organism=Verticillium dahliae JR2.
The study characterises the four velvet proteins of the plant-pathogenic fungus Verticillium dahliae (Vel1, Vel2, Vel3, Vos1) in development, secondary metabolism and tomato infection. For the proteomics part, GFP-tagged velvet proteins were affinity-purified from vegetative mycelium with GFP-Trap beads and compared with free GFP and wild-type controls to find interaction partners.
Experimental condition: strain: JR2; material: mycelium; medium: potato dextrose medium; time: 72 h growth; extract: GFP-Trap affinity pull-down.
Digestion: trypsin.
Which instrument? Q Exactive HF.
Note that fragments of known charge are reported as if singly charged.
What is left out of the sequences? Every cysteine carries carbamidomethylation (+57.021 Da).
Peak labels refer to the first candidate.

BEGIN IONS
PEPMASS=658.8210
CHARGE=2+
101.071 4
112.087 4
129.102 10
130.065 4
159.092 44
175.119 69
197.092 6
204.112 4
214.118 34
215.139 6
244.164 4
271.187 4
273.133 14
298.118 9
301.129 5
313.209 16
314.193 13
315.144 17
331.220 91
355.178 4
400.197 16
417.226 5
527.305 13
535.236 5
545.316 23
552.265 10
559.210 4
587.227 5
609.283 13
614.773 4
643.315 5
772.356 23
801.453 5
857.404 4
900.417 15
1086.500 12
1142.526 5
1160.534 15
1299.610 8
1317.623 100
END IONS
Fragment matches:
101.071 → imm(Q)
112.087 → imm(R-17)
159.092 → imm(W)
175.119 → y1
197.092 → b2-17
214.118 → b2
273.133 → int NW-28
301.129 → int NW
313.209 → y2-18
314.193 → y2-17
315.144 → int WQ
331.220 → y2
400.197 → b3
527.305 → y4-18
545.316 → y4
552.265 → y8^2
609.283 → y9^2
643.315 → y5-17
772.356 → y6-17
900.417 → y7-17
1086.500 → y8-17
1142.526 → b9
ID: VNWQEDVDRR
Match probability: 99%
Alternative assignments: none close
Modifications: none
Formula: C55H85N19O19
Precursor mass error: +0.4 ppm
Share of listed intensity explained: 69%
Cleavages seen: 6 of 9
Protein: Pyruvate kinase (BJF96_g1219, A0A2J8CF38)
Location: 467-476
Precursor neutral mass: 1315.627 Da
Order taken from the database: Q4-D6, V7-D8